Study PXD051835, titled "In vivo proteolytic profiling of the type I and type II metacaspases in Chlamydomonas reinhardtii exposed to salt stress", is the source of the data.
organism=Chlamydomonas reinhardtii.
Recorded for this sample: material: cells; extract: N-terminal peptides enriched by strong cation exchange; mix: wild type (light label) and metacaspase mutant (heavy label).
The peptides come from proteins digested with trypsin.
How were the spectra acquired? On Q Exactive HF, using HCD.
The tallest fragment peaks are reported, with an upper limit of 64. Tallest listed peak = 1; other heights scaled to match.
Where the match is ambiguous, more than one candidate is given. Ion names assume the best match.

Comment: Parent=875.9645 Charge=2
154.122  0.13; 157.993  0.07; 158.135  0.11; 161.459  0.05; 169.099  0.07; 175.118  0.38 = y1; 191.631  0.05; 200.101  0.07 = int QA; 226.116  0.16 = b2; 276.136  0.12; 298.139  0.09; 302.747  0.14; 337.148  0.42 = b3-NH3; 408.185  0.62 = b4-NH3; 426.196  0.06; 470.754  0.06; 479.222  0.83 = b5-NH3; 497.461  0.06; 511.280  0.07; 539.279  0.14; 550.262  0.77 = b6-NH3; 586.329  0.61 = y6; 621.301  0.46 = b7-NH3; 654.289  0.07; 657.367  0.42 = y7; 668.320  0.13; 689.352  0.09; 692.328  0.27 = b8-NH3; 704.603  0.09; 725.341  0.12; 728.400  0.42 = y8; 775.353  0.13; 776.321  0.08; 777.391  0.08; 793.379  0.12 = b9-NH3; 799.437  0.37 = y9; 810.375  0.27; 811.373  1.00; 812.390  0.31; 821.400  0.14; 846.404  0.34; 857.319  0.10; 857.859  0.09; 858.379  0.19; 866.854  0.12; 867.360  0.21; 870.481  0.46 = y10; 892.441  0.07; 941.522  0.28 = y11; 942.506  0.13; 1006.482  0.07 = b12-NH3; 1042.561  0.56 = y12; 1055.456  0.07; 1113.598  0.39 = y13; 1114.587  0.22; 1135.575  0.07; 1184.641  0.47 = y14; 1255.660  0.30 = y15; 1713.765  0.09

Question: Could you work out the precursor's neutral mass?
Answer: By the relation M = (m/z − 1.00728) × 2, M is 1749.914 Da.

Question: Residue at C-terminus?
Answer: Arginine (R).

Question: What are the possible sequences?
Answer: QPQAAAAATAAAAAPAAATR - 99%

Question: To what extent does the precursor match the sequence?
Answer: Taking 875.9634 as the calculated m/z, the error equals +1.3 ppm.

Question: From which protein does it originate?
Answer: Uncharacterized protein (CHLRE_07g316800v5, A0A2K3DIQ1), residues 91 to 110.